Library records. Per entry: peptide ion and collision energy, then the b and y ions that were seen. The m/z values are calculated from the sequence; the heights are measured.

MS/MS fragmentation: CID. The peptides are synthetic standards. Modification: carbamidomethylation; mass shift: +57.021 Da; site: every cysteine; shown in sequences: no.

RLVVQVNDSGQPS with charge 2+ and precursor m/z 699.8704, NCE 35
203.10;110 "y2" / 369.26;70 "b3" / 388.18;40 "y4" / 462.77;30 "b8^2" / 468.33;90 "b4" /
475.21;10 "y5" / 506.28;40 "b9^2" / 534.79;20 "b10^2" / 590.24;90 "y6" / 596.39;110 "b5" /
598.82;180 "b11^2" / 647.35;380 "b12^2" / 803.35;50 "y8" / 809.50;50 "b7" / 924.53;50 "b8" /
931.41;60 "y9" / 1011.56;60 "b9" / 1030.48;40 "y10" / 1068.58;30 "b10" / 1196.64;999 "b11"

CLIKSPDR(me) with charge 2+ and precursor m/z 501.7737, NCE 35
189.13;380 "y1" / 258.15;10 "b4^2" / 274.12;589 "b2" / 301.67;30 "b5^2" / 304.16;20 "y2" /
308.67;30 "y5^2" / 365.22;70 "y6^2" / 387.21;599 "b3" / 401.21;260 "y3" / 421.76;200 "y7^2" /
488.25;999 "y4" / 515.30;50 "b4" / 602.33;230 "b5" / 616.34;969 "y5" / 699.39;20 "b6" /
729.43;819 "y6" / 814.41;410 "b7"

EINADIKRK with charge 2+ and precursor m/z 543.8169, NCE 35
243.13;68 "b2" / 303.21;152 "y2" / 357.18;169 "b3" / 422.75;339 "y7^2" / 428.21;119 "b4" /
431.31;305 "y3" / 470.76;762 "b8^2" / 479.30;999 "y8^2" / 544.39;68 "y4" / 656.33;186 "b6" /
659.42;390 "y5" / 730.46;102 "y6" / 844.50;457 "y7" / 940.52;34 "b8"

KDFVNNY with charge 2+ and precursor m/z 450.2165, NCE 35
182.08;500 "y1" / 244.13;77 "b2" / 245.64;26 "b4^2" / 296.12;307 "y2" / 359.68;141 "b6^2" /
391.20;166 "b3" / 410.17;704 "y3" / 490.27;922 "b4" / 509.24;102 "y4" / 604.31;346 "b5" /
656.30;64 "y5" / 718.35;999 "b6"